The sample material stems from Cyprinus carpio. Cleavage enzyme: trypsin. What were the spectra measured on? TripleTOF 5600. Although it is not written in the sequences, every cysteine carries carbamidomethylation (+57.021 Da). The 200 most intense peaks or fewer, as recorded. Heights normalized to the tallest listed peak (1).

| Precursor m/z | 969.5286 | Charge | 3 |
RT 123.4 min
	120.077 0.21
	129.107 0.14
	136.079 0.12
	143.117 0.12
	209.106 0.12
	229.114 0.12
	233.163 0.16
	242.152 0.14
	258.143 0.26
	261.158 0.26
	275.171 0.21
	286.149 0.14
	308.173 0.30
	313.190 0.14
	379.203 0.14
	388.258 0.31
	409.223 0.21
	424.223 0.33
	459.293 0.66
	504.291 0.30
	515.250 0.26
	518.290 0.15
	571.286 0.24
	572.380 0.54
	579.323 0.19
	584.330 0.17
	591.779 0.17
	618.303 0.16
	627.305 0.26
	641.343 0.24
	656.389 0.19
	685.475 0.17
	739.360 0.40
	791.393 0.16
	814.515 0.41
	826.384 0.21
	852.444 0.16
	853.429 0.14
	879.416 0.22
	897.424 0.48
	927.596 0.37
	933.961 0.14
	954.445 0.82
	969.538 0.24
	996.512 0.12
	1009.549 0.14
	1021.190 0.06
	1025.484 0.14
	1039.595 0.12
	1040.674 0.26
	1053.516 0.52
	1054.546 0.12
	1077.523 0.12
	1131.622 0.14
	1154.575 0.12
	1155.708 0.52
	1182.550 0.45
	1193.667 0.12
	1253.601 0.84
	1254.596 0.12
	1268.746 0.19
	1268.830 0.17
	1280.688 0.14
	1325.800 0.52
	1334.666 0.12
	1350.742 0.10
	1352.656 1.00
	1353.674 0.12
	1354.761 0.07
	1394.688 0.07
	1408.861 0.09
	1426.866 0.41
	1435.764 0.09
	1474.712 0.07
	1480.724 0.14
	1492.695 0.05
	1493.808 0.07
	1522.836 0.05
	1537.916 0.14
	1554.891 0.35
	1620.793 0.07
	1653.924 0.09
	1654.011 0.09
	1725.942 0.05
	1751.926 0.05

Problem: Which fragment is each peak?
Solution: 275.171 [y2 +QK] | 388.258 [y3 +L] | 459.293 [y4 +A] | 572.380 [y5 +L] | 685.475 [y6 +I] | 814.515 [y7 +E] | 927.596 [y8 +L] | 1040.674 [y9 +L] | 1155.708 [y10 +D] | 1325.800 [y12 +GL] | 1426.866 [y13 +T] | 1554.891 [y14 +Q] | 1654.011 [y15 +V] | 209.106 [b2 +AH] | 308.173 [b3 +V] | 409.223 [b4 +T] | 579.323 [b6 +LG] | 739.360 [b7 +C] | 826.384 [b8 +S] | 897.424 [b9 +A] | 954.445 [b10 +G] | 1053.516 [b11 +V] | 1182.550 [b12 +E] | 591.779 [b12 2+] | 1253.601 [b13 +A] | 627.305 [b13 2+] | 1352.656 [b14 +V] | 1480.724 [b15 +Q] | 791.393 [b16 2+ +T] | 933.961 [b19 2+ +GLD] | 258.143 [y2-NH3] | 1408.861 [y13-H2O] | 1537.916 [y14-NH3] | 504.291 [b5-H2O] | 879.416 [b9-H2O] | 618.303 [b13-H2O 2+] | 1334.666 [b14-H2O] | 1620.793 [b17-H2O] | 1154.575 [a12] | 242.152 [int. LQ] | 313.190 [int. ALQ] | 1254.596 [b13 iso1]

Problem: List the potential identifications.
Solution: AHVTLGCSAGVEAVQTGLDLLEILALQK
Match confidence: near certain

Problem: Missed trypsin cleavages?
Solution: None present.

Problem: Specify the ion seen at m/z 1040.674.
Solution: m/z 1040.674 represents y9, namely the last 9 residues (LLEILALQK), charge 1+.

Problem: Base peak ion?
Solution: mz=1352.656; ion=b14; description=the first 14 residues (AHVTLGCSAGVEAV), charge 1+